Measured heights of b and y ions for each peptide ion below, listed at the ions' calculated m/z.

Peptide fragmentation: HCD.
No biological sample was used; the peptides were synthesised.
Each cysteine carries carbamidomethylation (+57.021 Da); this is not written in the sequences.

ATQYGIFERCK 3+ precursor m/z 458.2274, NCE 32
147.1128 6 y1
173.0921 18 b2
296.6472 1 y4(2+)
307.1435 5 y2
370.1814 30 y5(2+)
426.7234 14 y6(2+)
455.2342 54 y7(2+)
463.2446 17 y3
536.7659 57 y8(2+)
592.2872 100 y4
600.7952 11 y9(2+)
651.3190 8 y10(2+)
739.3556 89 y5
852.4396 11 y6
909.4611 47 y7
1072.5244 17 y8

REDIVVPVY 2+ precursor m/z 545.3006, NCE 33
182.0812 16 y1
281.1496 4 y2
307.1689 3 b5(2+)
356.7030 3 b6(2+)
378.2024 22 y3
401.1779 7 b3
477.2708 2 y4
514.2620 9 b4
613.3304 44 b5
712.3988 100 b6
809.4516 1 b7
908.5200 14 b8

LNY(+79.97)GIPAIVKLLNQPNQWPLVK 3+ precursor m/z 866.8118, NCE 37
147.1128 17 y1
228.1343 41 b2
246.1812 24 y2
456.3181 100 y4
471.1639 40 b3
528.1854 76 b4
631.8491 9 b11(2+)
641.2695 23 b5
642.3973 16 y5
838.9960 11 y14(2+)
979.5829 26 y17(2+)
981.5516 65 y8
1109.6102 7 y9
1223.6531 28 y10
1336.7372 23 y11
1449.8213 23 y12
1577.9163 13 y13

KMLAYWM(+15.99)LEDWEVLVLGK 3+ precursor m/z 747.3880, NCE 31
147.1128 15 y1
204.1343 75 y2
260.1427 6 b2
317.2183 100 y3
373.2268 22 b3
397.2069 15 b6(2+)
416.2867 60 y4
444.2639 31 b4
470.7246 31 b7(2+)
472.2842 5 y8(2+)
527.2667 1 b8(2+)
529.3708 59 y5
607.3272 65 b5
628.4392 70 y6
649.3014 5 b10(2+)
724.3787 4 y12(2+)
757.4818 78 y7
793.4066 56 b6
806.8624 13 b12(2+)
856.3965 2 b13(2+)
940.4420 51 b7
943.5612 39 y8
1053.5260 17 b8
1058.5880 67 y9
1182.5686 11 b9
1187.6306 31 y10
1297.5956 25 b10
1300.7147 24 y11
1483.6748 2 b11

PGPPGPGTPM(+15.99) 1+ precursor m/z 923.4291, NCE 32
155.0815 10 b2
252.1343 14 b3
263.1060 24 y2
349.1870 13 b4
406.2085 26 b5
518.2279 29 y5
661.3304 53 b8
672.3021 30 y7
769.3549 100 y8
826.3763 10 y9

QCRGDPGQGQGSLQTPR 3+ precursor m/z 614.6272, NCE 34
175.1190 19 y1
272.1717 23 y2
373.2194 23 y3
450.1931 13 b8(2+)
501.2780 16 y4
617.2460 61 b5
701.3940 19 y6
758.4155 100 y7
771.3203 19 b7
886.4741 19 y8
899.3788 13 b8
943.4955 48 y9
956.4003 10 b9